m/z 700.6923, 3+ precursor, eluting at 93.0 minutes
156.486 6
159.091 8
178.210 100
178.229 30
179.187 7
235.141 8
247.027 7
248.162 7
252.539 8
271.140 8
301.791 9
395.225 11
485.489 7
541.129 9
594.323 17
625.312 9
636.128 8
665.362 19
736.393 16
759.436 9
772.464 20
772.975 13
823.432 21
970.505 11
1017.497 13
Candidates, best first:
1) [Acetyl]-TSASTK[GG]VGEIFSAAGAAFTK (confidence 0.90)
Molecular formula: C92H146N24O32; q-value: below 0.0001; From protein: BPTF-associated chromatin complex component 1 (BACC1, Q8IXM2); Species: Homo sapiens; Observed mass: 2099.055 Da; Order not fixed by the main ion series: T1-E9, G15-A17, T19-K20
Ions assigned:
- y(2), 248.162
- y(3), 395.225
- y(6), 594.323
- y(7), 665.362
- y(8), 736.393
- y(9), 823.432
- y(10), 970.505
- b(9), 1017.497
- int. AAGA, 271.140

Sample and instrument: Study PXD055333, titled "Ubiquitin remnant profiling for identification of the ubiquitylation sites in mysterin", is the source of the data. Species of origin: Homo sapiens. Conditions of this sample: strain: HEK293T; material: cells; genotype: mysterin RING finger mutant (H4014N) overexpression; extract: K-ε-GG ubiquitin remnant peptide enrichment. Enzyme used for proteolysis: trypsin. The instrument in this experiment was Orbitrap Fusion Lumos; ions were fragmented by HCD.